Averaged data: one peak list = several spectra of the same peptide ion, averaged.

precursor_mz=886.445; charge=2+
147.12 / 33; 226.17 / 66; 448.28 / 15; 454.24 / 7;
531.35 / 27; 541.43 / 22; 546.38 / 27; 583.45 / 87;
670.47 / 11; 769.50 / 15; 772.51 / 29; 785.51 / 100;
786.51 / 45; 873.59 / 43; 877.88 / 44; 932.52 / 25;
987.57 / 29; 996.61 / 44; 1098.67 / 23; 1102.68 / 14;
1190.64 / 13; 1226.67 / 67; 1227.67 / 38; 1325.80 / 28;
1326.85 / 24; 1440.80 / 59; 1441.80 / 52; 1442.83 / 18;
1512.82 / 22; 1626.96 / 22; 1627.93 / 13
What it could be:
- RLVVDSDSPQEVDANK 90%
Modifications: none
Elemental formula: C73H122N22O29
Bond coverage: 7 of 15
Order not fixed by the main ion series: R1-D5, S8-E11, A14-N15
Interpreted peaks: b7 = 785.51, b5 = 583.45, b11 = 1226.67, b13 = 1440.80, b13 isotope = 1441.80, b7 isotope = 786.51, p-H2O 2+ = 877.88, b11 isotope = 1227.67, y1 = 147.12, y9 = 987.57, b12 = 1325.80, y5 = 546.38, b12 isotope = 1326.85, y10 = 1102.68, b6 = 670.47

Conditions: The sample was prepared from Zea mays. For these spectra the fragmentation method was HCD. Fragment m/z values are accurate only to about 0.5.